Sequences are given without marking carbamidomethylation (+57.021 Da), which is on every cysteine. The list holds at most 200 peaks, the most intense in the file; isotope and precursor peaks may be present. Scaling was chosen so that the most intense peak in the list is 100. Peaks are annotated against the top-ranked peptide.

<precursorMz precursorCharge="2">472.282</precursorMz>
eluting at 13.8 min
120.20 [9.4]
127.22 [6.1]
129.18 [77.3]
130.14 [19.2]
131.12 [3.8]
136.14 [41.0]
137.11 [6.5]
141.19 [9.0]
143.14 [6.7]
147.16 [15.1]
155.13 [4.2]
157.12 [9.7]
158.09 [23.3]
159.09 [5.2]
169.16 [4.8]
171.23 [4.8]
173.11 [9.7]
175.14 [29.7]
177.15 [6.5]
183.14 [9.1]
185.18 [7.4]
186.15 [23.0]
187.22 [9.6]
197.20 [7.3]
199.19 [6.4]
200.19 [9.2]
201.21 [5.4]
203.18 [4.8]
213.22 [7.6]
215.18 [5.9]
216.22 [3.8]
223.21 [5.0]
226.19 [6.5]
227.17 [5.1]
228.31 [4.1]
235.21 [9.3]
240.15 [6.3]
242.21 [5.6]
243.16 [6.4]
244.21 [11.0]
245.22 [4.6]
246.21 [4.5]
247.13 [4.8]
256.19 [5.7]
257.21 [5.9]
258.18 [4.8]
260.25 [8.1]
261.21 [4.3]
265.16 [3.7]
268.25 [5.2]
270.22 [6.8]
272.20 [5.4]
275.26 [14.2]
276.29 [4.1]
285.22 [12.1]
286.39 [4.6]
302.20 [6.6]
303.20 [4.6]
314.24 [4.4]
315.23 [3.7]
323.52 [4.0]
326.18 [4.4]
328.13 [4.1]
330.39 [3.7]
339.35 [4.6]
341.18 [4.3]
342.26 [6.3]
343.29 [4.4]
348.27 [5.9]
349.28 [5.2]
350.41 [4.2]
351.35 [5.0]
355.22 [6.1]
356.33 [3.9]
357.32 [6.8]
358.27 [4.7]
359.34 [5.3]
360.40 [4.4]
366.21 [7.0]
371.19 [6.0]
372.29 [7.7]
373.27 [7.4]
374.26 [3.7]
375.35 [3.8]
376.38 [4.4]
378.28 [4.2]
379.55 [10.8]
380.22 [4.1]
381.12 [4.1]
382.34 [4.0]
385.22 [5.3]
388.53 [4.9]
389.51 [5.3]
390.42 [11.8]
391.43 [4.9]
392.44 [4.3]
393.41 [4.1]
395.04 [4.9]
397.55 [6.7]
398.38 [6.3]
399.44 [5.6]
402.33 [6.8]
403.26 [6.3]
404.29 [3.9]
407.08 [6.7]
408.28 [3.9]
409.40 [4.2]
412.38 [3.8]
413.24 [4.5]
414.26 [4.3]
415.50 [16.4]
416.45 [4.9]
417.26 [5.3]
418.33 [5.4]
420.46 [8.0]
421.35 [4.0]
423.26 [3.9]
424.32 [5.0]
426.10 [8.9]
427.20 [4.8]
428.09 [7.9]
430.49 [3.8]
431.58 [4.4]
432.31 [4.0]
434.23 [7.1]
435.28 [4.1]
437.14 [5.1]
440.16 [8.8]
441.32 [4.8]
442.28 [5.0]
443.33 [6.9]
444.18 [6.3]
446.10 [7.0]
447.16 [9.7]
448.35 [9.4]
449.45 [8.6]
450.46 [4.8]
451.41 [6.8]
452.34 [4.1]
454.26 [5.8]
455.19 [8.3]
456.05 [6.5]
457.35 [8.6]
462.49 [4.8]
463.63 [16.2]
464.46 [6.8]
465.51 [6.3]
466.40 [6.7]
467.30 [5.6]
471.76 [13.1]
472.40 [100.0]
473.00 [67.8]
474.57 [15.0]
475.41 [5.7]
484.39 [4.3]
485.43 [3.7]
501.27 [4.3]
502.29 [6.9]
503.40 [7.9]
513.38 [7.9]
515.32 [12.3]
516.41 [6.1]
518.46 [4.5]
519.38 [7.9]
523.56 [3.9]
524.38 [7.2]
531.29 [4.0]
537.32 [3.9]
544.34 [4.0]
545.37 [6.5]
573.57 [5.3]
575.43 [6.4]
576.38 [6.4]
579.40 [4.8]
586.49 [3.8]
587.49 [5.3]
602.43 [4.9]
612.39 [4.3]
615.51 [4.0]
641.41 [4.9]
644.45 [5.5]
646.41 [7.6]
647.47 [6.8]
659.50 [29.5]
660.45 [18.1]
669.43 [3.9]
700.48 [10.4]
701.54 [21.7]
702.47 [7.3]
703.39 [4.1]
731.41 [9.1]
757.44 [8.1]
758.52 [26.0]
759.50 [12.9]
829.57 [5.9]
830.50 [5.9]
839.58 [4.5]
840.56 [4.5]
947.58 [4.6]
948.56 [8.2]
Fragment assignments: 147.16 is y1 +K, 275.26 is y2 +K, 503.40 is y4 +LD, 602.43 is y5 +V, 659.50 is y6 +G, 758.52 is y7 +V, 829.57 is y8 +A, 415.50 is y8++, 186.15 is b2 +NA, 285.22 is b3 +V, 342.26 is b4 +G, 669.43 is b7 +VLD, 129.18 is y1-H2O, 372.29 is y3-H2O, 169.16 is b2-NH3, 268.25 is b3-NH3, 423.26 is b5-H2O, 424.32 is b5-NH3, 537.32 is b6-NH3, 158.09 is a2, 463.63 is p-H2O++, 759.50 is y7 iso1
Best hit: NAVGVLDKK
Probability: 0.99
Mods: none
Formula: C41H74N12O13
Matched intensity: 20%
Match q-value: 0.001
From protein: Uncharacterized protein (A0A913X4I0)
Species: Exaiptasia diaphana
Order not fixed by the main ion series: L6-D7

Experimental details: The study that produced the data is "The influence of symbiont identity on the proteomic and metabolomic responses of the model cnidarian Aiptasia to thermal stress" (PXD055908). Organism of origin: Exaiptasia diaphana. Sample conditions: material: host tissue fraction (symbionts removed). Peptides were generated by digestion with trypsin. Tandem mass spectra were obtained on Orbitrap Fusion Lumos by means of HCD fragmentation. MS2 resolution: low (0.5 m/z tolerance).